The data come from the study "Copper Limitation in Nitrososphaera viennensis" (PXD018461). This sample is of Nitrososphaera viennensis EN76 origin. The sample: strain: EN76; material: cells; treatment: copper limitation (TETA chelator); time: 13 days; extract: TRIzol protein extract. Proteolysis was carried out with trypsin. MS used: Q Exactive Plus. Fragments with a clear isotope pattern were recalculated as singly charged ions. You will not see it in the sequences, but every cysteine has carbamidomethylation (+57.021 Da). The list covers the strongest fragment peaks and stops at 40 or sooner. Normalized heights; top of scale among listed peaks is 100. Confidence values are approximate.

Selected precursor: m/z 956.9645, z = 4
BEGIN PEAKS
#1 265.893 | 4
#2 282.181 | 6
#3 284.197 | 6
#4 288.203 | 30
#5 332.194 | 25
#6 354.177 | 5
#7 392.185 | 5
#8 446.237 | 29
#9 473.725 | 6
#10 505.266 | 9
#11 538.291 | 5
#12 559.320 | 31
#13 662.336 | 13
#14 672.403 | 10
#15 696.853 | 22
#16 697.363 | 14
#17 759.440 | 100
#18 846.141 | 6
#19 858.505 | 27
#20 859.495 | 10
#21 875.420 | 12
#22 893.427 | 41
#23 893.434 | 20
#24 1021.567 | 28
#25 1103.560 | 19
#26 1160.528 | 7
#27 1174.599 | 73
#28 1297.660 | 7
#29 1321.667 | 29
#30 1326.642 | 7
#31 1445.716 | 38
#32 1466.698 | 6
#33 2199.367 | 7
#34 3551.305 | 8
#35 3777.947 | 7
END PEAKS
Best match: HQELHFTPLAFAINDDNKECFFEYVSLLNGQK
Certainty: 90%
Modifications: only the fixed ones
Formula: C174H254N44O52S
Calculated monoisotopic mass: 3823.8304 Da
Error: -0.4 ppm
Bond coverage: 14 of 31
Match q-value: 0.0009
Species: Nitrososphaera viennensis
Measured neutral mass: 3823.829 Da
Residues the ladder does not order: H1-T7, P8-L9, N14-F21, F22-E23, G30-K32
Interpreted peaks: 282.181 (internal PLA), 332.194 (y3), 446.237 (y4), 559.320 (y5), 672.403 (y6), 696.853 (b12^2+), 759.440 (y7), 858.505 (y8), 875.420 (b7-H2O), 893.427 (b7), 1021.567 (y9), 1103.560 (b9), 1160.528 (y19^2+), 1174.599 (b10), 1297.660 (y11), 1321.667 (b11), 1466.698 (y25^2+)